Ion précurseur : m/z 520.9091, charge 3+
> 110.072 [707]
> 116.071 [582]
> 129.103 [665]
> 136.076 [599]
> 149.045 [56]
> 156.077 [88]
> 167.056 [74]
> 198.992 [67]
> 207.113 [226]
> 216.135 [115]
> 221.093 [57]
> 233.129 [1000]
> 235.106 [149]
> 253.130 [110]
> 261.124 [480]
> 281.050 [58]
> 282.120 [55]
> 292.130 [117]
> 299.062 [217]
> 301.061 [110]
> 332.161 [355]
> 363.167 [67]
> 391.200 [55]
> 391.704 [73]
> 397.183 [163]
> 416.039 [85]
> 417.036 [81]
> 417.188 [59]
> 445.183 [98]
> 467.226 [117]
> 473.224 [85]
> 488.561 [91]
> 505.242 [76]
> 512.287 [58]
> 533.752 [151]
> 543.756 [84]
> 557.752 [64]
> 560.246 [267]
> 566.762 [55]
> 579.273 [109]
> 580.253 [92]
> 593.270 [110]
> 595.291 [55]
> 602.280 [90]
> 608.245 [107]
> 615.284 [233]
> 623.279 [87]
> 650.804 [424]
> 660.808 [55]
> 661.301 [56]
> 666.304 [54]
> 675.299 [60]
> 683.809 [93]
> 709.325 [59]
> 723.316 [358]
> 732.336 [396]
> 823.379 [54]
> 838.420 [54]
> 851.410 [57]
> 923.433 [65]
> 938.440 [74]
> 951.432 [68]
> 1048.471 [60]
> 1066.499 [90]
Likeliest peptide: PYAYGASKYYGSHP (prob. 99%)
Modified residues: none | Chemical formula: C74H97N17O21 | Error: +0.6 ppm | Cleavages seen: 12 of 13 | Source protein: Cuticle protein 12.5-like isoform X1 (LOC103514025, A0A1S3D9B9) | Species: Diaphorina citri | Residues whose order the peaks leave open: G11-S12
Annotated peaks:
110.072  H immonium
116.071  y_1
136.076  Y immonium
207.113  int. YA-CO
216.135  int. SK
221.093  int. YG
233.129  a_2
235.106  int. YA
253.130  y_2
261.124  b_2
282.120  int. GSH
292.130  int. AYG
332.161  b_3
363.167  int. AYGA
397.183  y_4
445.183  int. YGSH
488.561  y_13^3
505.242  y_9^2
533.752  y_10^2
560.246  y_5
595.291  a_6
602.280  b_11-H2O^2
615.284  y_11^2
623.279  b_6
650.804  y_12^2
723.316  y_6
732.336  y_13^2
851.410  y_7
938.440  y_8
1066.499  y_10

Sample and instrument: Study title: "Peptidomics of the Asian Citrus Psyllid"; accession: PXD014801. The sample under study is from Diaphorina citri. Digestion protocol: none (no protease). MS used: Orbitrap Fusion Lumos.